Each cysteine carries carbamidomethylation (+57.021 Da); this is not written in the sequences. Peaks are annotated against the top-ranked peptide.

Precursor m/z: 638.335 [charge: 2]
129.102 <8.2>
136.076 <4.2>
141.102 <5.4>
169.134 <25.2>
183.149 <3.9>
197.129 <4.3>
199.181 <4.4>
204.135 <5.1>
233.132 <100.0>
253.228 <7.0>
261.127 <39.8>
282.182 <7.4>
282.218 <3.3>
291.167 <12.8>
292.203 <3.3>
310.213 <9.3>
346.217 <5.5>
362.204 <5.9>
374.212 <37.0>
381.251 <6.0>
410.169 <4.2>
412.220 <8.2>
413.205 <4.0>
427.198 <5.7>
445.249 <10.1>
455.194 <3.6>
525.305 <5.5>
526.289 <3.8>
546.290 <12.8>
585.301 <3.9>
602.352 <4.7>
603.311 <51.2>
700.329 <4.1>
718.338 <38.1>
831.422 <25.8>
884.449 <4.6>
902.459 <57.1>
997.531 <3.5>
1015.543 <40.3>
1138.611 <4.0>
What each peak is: 129.102 -> y1-H2O; 197.129 -> b2-CH4SO; 204.135 -> y2; 233.132 -> a2; 261.127 -> b2; 291.167 -> y3; 310.213 -> b3-CH4SO; 346.217 -> a3; 362.204 -> y4; 374.212 -> b3; 381.251 -> b4-CH4SO; 445.249 -> b4; 546.290 -> y6; 585.301 -> y7-H2O; 603.311 -> y7; 700.329 -> y8-H2O; 718.338 -> y8; 831.422 -> y9; 884.449 -> y10-H2O; 902.459 -> y10; 997.531 -> y11-H2O; 1015.543 -> y11
Putative peptide: M(+15.99)IIAIDGPSASGK
Posterior probability: 0.99
Could also be: none
Share of listed intensity explained: 82%
Neutral mass: 1274.655 Da
Order not fixed by the main ion series: M1-I2, P8-S9, G12-K13

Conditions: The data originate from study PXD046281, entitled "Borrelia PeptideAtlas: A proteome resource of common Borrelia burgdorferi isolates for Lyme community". Sample from Borreliella burgdorferi. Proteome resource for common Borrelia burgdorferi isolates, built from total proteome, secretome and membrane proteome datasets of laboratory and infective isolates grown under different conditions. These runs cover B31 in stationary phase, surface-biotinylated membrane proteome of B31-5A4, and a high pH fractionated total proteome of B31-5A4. Sample conditions: run type: fraction series; strain: B31-5A4; extract: total proteome, high pH reversed-phase fractionation; fraction: fraction 3.